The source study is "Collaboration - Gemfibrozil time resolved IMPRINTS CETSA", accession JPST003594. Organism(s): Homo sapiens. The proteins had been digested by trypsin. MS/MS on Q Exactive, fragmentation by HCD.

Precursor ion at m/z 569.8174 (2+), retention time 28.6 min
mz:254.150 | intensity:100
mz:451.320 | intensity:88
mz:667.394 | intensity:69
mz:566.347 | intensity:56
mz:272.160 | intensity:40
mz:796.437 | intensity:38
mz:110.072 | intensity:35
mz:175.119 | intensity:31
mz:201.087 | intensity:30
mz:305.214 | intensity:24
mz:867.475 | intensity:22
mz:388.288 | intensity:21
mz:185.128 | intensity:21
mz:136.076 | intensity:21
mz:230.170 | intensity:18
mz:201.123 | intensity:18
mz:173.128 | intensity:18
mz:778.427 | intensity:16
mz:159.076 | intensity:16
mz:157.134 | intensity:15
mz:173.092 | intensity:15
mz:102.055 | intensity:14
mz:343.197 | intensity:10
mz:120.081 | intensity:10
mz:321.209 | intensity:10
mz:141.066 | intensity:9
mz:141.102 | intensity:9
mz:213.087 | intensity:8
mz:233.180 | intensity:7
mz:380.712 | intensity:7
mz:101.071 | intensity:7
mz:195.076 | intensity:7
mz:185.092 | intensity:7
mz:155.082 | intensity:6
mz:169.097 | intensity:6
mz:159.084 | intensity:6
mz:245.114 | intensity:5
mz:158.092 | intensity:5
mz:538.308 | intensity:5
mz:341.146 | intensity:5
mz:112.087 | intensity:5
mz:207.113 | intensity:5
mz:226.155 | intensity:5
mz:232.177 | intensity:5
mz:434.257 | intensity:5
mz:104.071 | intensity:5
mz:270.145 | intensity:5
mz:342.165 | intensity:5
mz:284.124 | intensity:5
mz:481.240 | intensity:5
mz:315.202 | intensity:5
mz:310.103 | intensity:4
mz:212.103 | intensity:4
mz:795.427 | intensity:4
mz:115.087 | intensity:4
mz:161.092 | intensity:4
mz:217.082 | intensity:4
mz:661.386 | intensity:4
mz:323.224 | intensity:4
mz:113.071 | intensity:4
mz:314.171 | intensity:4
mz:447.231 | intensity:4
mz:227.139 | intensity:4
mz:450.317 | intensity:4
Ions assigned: 102.06: Imm-E; 141.07: b2-H2O; 157.13: internal LA-CO; 159.08: b2; 173.09: internal AE-CO; 173.13: internal SL-CO; 185.13: internal LA; 201.09: internal AE; 201.12: internal SL; 217.08: internal TD; 254.15: b3-H2O; 272.16: b3; 305.21: intact tag; 314.17: internal LAE; 315.20: a4; 343.20: b4; 451.32: y1; 566.35: y2; 667.39: y3; 778.43: y4-H2O; 796.44: y4; 867.48: y5
Potential peptides:
- ASLAETDK(tmtpro) - 99%
Mods: a TMTpro tag on K8 | Chemical formula: C42[13C]7H84N10[15N]2O18 | Calculated monoisotopic mass: 1137.6202 Da | Precursor mass error: +0.0 ppm | Cleavages seen: 6 of 7 | Taxon: Homo sapiens | Observed mass: 1137.620 Da | Order taken from the database: A1-S2